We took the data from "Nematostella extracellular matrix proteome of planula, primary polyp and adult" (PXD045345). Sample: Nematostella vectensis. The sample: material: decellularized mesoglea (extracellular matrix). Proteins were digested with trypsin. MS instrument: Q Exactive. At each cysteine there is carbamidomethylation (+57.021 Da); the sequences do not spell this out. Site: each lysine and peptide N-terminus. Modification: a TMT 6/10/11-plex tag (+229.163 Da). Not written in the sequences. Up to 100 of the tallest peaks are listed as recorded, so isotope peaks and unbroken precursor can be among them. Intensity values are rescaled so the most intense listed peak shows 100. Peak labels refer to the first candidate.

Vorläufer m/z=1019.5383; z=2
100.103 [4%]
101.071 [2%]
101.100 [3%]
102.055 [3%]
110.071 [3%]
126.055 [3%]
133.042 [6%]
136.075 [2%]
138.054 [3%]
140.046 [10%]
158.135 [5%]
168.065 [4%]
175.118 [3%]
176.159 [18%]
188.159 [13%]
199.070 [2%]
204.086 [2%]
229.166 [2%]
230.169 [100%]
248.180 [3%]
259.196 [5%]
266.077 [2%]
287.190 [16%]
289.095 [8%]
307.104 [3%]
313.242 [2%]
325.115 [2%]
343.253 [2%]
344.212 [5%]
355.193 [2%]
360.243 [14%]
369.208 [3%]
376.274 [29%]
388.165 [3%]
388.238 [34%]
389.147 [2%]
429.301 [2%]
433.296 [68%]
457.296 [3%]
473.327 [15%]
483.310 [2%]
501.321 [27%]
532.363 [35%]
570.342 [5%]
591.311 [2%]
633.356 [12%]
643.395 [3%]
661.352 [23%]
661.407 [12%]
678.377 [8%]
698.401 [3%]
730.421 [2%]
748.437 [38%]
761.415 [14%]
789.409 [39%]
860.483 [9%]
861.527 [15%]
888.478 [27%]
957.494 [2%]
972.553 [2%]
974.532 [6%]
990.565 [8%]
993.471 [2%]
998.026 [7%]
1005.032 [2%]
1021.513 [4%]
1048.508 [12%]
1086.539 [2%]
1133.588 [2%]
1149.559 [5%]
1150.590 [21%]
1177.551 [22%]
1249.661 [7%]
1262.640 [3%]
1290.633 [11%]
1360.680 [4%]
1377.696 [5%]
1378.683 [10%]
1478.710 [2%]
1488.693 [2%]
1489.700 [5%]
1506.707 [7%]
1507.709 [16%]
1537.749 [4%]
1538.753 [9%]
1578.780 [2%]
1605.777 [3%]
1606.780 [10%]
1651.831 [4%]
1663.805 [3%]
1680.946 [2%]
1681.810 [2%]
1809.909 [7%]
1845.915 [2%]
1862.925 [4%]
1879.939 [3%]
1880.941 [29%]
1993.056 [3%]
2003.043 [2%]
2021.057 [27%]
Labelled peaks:
m/z 376.274: y1
m/z 433.296: y2
m/z 532.363: y3
m/z 661.407: y4
m/z 748.437: y5
m/z 861.527: y6
m/z 990.565: y7
m/z 1150.590: y8
m/z 1249.661: y9
m/z 1537.749: y11
m/z 287.190: b1
m/z 388.238: b2
m/z 501.321: b3
m/z 661.352: b4
m/z 789.409: b5
m/z 888.478: b6
m/z 1048.508: b7
m/z 1177.551: b8
m/z 1290.633: b9
m/z 1506.707: b11
m/z 1605.777: b12
m/z 643.395: y4-18
m/z 730.421: y5-18
m/z 972.553: y7-18
m/z 483.310: b3-18
m/z 1488.693: b11-18
m/z 259.196: a1
m/z 360.243: a2
m/z 473.327: a3
m/z 633.356: a4
m/z 761.415: a5
m/z 860.483: a6
m/z 1149.559: a8
m/z 1262.640: a9
m/z 1478.710: a11
m/z 289.095: int(CQ)
m/z 388.165: int(CQV)
m/z 389.147: int(VCE)
m/z 101.071: Imm-Q
m/z 102.055: Imm-E
m/z 133.042: Imm-C(cam)
m/z 230.169: tag ion
Top candidate: GTLCQVCEISEVGK (confidence 99%)
Chemical formula: C80[13C]8H150N20[15N]2O28S2; Theoretical neutral mass: 2037.0640 Da; Explained intensity: 69%; Bonds covered: 13 of 13; From protein: Coatomer subunit alpha (NEMVEDRAFT_v1g187173, A7S9A4); Residues: 1198-1211; Observed mass: 2037.062 Da; Residues whose order the peaks leave open: none